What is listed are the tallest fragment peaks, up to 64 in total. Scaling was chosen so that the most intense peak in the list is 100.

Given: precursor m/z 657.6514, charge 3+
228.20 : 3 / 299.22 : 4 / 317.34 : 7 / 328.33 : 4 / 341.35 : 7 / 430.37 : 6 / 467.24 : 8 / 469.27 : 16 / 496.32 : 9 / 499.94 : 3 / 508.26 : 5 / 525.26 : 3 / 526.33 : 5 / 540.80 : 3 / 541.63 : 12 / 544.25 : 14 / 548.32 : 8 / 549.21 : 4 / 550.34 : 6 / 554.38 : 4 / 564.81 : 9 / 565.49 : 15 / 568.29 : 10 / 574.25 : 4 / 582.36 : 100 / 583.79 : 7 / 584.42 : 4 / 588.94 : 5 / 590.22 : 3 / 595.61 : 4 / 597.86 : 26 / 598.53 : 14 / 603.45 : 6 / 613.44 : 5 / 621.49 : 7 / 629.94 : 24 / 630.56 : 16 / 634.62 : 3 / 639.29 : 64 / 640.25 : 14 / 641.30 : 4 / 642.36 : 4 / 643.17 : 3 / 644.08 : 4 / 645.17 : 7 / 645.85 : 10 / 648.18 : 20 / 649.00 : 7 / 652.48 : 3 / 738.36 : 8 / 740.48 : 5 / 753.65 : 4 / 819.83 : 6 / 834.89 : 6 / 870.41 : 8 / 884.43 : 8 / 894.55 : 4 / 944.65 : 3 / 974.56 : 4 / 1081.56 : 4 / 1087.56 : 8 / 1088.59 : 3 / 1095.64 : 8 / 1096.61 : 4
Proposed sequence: GQVTNM[Oxidation]GAVNVMTGVYTGR
ID confidence: probable, 90%
Also possible: none close
PTMs: oxidation on M6
Elemental formula: C81H135N25O28S2
Bond coverage: 4 of 18
Protein: Phosphoenolpyruvate carboxykinase (ATP) (pckA, Q8A414)
Protein's organism: Bacteroides thetaiotaomicron
Observed mass: 1969.932 Da
Residues the ladder does not order: G1-V11, M12-T13, G14-V15, Y16-T17, G18-R19
Peak assignments: 496.32 (y4); 544.25 (b11 2+); 652.48 (y6); 738.36 (b15 2+); 870.41 (b17 2+); 884.43 (y8); 1087.56 (b11); 1088.59 (b11 iso1)

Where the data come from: The sample was taken from Bacteroides thetaiotaomicron. Sample details: strain: 3731. Cleavage enzyme: trypsin. Which instrument? LTQ Orbitrap Classic. Fragment tolerance: 0.5 m/z.